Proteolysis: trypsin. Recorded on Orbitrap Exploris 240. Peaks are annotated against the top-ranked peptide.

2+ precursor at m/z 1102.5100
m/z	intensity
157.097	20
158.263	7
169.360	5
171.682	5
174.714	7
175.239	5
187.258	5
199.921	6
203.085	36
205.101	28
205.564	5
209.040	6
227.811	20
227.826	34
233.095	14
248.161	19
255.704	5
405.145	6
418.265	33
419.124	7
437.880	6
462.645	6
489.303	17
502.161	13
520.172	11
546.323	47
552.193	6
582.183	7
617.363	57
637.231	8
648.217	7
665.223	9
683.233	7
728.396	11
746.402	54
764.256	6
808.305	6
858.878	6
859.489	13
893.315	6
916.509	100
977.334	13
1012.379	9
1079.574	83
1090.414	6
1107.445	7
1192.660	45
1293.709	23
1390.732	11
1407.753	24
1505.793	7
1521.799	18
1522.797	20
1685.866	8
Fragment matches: 248.161 y2 +TK, 418.265 y4 +GL, 489.303 y5 +A, 546.323 y6 +G, 617.363 y7 +A, 746.402 y8 +E, 859.489 y9 +I, 916.509 y10 +G, 1079.574 y11 +Y, 1192.660 y12 +L, 1293.709 y13 +T, 1407.753 y14 +N, 1521.799 y15 +N, 233.095 b2 +TM, 405.145 b4 +GD, 520.172 b5 +D, 683.233 b6 +Y, 1012.379 b9 +NNT, 728.396 y8-H2O, 1390.732 y14-NH3, 502.161 b5-H2O, 665.223 b6-H2O, 893.315 b8-H2O, 1107.445 b10-H2O, 205.101 a2, 419.124 int. MGDD, 1522.797 y15 iso1
Sequences that fit:
- TMGDDYNNTLYGIEAGAGLTK (confidence 0.99)
Mods: none
Elemental formula: C94H146N24O35S
Precursor error: -2.2 ppm
Explained intensity: 73%
Backbone bonds with an ion: 16 of 20
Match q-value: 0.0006
Precursor neutral mass: 2203.005 Da